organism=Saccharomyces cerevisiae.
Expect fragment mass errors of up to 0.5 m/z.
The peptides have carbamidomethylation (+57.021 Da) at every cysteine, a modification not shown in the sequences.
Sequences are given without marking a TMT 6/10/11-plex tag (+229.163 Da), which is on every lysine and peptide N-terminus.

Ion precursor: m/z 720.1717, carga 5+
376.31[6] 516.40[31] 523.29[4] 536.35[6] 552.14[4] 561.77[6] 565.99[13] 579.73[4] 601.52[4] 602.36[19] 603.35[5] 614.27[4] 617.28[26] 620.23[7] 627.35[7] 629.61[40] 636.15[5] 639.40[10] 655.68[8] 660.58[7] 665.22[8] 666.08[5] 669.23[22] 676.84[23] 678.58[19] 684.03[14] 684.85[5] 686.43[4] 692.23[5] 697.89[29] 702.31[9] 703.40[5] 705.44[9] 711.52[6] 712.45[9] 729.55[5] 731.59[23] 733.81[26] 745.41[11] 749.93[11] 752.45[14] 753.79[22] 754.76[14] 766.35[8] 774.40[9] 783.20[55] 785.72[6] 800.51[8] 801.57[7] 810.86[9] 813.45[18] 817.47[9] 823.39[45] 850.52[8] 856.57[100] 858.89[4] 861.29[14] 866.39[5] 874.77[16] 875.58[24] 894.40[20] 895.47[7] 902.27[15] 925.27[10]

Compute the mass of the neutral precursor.
3595.822 Da, the result of (m/z minus 1.00728) times 5.

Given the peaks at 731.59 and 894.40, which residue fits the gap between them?
Taking the difference yields 162.81, in agreement with tyrosine (Y), residue mass 163.06.

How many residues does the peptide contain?
The peptide is 24 residues long.

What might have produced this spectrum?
{"GVTDEYHVFNDLEHFVEKNLSECK": 0.99}

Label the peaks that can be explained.
376.31 is y1; 536.35 is y2; 752.45 is y4; 783.20 is y9(2+); 925.27 is y11(2+); 823.39 is y16(3+); 602.36 is b4; 731.59 is b5; 894.40 is b6; 516.40 is b7(2+); 565.99 is b8(2+); 639.40 is b9(2+); 629.61 is b14(3+); 856.57 is y10(2+) or y17(3+); 603.35 is b4 M+1; 895.47 is b6 M+1

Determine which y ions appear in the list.
y1, y2, y4, y9, y11 and y16.